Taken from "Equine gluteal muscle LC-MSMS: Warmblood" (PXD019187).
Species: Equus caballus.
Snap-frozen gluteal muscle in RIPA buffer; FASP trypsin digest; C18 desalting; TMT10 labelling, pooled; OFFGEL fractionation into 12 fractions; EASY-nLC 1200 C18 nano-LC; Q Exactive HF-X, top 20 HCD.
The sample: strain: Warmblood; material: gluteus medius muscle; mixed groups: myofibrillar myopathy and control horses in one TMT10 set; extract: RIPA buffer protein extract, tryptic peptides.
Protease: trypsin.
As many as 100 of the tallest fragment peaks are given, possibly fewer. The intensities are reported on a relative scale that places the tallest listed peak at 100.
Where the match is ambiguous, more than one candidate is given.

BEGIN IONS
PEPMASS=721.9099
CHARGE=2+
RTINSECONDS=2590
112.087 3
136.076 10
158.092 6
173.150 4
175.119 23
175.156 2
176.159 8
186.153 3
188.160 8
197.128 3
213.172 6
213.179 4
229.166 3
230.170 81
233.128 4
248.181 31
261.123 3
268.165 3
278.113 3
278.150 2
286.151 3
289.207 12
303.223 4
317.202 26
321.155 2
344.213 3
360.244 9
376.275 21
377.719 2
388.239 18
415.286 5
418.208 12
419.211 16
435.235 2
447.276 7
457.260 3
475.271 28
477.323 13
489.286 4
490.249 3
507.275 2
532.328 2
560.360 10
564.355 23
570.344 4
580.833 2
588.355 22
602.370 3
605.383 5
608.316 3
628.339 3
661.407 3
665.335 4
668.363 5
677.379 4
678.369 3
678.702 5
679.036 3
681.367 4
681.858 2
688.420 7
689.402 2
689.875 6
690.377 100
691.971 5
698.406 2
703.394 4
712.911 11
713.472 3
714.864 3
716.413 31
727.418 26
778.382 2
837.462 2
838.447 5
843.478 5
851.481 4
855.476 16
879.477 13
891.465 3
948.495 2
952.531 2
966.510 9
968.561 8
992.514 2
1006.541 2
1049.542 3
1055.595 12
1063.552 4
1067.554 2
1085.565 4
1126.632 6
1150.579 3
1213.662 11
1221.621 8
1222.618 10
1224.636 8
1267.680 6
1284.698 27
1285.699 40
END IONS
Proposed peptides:
#1 [+229.1629]-SASLQYSTK[+229.1629] 0.99
PTMs: a TMT 6/10/11-plex tag on the N-terminus and a TMT 6/10/11-plex tag on K9; Monoisotopic mass: 1441.8182 Da; Matched intensity: 48%; From protein: Titin (TTN, A0A5F5PKC5); Order taken from the database: none
Fragment assignments: 376.275 -> y1 | 477.323 -> y2 | 564.355 -> y3 | 727.418 -> y4 | 855.476 -> y5 | 968.561 -> y6 | 1055.595 -> y7 | 1126.632 -> y8 | 317.202 -> b1 | 388.239 -> b2 | 475.271 -> b3 | 588.355 -> b4 | 716.413 -> b5 | 879.477 -> b6 | 966.510 -> b7 | 1067.554 -> b8 | 837.462 -> y5-H2O | 838.447 -> y5-NH3 | 457.260 -> b3-H2O | 570.344 -> b4-H2O | 698.406 -> b5-H2O | 948.495 -> b7-H2O | 1049.542 -> b8-H2O | 289.207 -> a1 | 360.244 -> a2 | 447.276 -> a3 | 560.360 -> a4 | 688.420 -> a5 | 851.481 -> a6 | 712.911 -> parent-H2O++ | 136.076 -> imm(Y) | 230.170 -> tag ion